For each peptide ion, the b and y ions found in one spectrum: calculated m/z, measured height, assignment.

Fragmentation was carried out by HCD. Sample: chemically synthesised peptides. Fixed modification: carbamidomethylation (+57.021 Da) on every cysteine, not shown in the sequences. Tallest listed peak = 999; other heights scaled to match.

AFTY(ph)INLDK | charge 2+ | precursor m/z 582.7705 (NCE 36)
147.113 410 y1
219.113 500 b2
262.140 579 y2
320.160 90 b3
375.224 410 y3
473.718 140 y7²⁺
489.267 729 y4
547.252 40 y8²⁺
602.351 649 y5
845.380 589 y6
946.428 999 y7
1093.497 40 y8

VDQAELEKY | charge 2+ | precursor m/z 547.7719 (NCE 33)
182.081 490 y1
215.103 609 b2
310.176 999 y2
341.176 40 y5²⁺
343.161 430 b3
414.198 120 b4
439.219 410 y3
440.724 30 y7²⁺
543.241 90 b5
552.303 470 y4
656.325 70 b6
681.345 559 y5
752.383 789 y6
785.368 20 b7
880.441 440 y7
995.468 869 y8

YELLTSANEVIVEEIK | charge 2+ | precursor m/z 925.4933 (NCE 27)
147.113 70 y1
260.197 90 y2
293.113 999 b2
389.239 60 y3
406.197 819 b3
518.282 210 y4
519.281 140 b4
617.350 250 y5
620.329 70 b5
666.356 80 y12²⁺
707.361 30 b6
722.898 70 y13²⁺
730.435 190 y6
778.398 50 b7
779.440 70 y14²⁺
829.503 140 y7
958.546 80 y8
1021.484 20 b9
1072.589 360 y9
1120.552 30 b10
1143.626 480 y10
1230.658 619 y11
1331.705 839 y12
1332.705 509 b12
1444.789 280 y13
1557.873 80 y14

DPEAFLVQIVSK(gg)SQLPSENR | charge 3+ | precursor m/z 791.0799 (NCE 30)
175.119 30 y1
213.087 140 b2
289.162 70 y2
301.648 50 y5²⁺
342.130 320 b3
413.167 270 b4
418.204 20 y3
505.237 40 y4
560.235 210 b5
586.805 40 y9²⁺
602.289 999 y5
630.321 80 y10²⁺
673.319 210 b6
679.855 50 y11²⁺
715.373 240 y6
736.397 50 y12²⁺
772.388 150 b7
800.426 60 y13²⁺
843.432 120 y7
849.960 100 y14²⁺
885.475 20 b15²⁺
900.446 80 b8
906.502 70 y15²⁺
930.464 300 y8
980.037 90 y16²⁺
1013.530 70 b9
1015.555 50 y17²⁺
1080.076 20 y18²⁺
1112.599 40 b10
1172.602 50 y9
1199.631 10 b11
1259.634 170 y10
1358.702 100 y11
1471.786 40 y12
1599.845 20 y13

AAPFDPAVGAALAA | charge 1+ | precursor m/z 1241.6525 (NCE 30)
143.081 30 b2
161.092 30 y2
240.134 230 b3
345.213 30 y4
387.203 30 b4
473.272 50 y6
502.230 360 b5
572.340 140 y7
670.320 519 b7
740.430 709 y9
769.388 999 b8
826.409 410 b9
855.457 20 y10
897.446 669 b10
968.484 40 b11
1081.568 300 b12
1099.578 200 y12
1152.605 80 b13

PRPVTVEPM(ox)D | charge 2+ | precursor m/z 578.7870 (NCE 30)
254.161 120 b2
281.080 110 y2
378.133 899 y3
390.224 50 b7²⁺
438.751 120 b8²⁺
450.282 40 b4
507.176 20 y4
512.268 50 b9²⁺
551.330 40 b5
650.398 160 b6
779.441 999 b7
903.413 20 y8

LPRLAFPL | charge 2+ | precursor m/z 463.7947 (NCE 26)
132.102 30 y1
211.144 10 b2
229.155 749 y2
349.721 20 b6²⁺
376.223 40 y3
398.247 70 b7²⁺
407.253 20 y7²⁺
551.366 100 b5
698.435 999 b6
716.445 20 y6
813.498 70 y7

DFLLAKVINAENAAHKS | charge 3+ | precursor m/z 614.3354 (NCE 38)
106.050 100 y1
234.145 340 y2
263.103 999 b2
371.204 410 y3
376.187 370 b3
442.241 130 y4
489.271 200 b4
513.278 120 y5
560.308 290 b5
627.321 170 y6
641.349 70 y12²⁺
676.868 50 y13²⁺
733.410 30 y14²⁺
756.363 130 y7
787.471 110 b7
827.401 130 y8
900.555 30 b8
941.444 200 y9
1054.528 220 y10
1153.596 100 y11

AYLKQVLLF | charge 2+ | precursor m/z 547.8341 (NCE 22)
166.086 539 y1
235.108 120 b2
279.170 420 y2
348.192 40 b3
352.211 30 b6²⁺
392.254 40 y3
408.753 300 b7²⁺
430.784 10 y7²⁺
465.295 210 b8²⁺
512.315 20 y8²⁺
604.345 20 b5
703.414 260 b6
747.476 90 y6
816.498 999 b7
860.560 170 y7
929.582 599 b8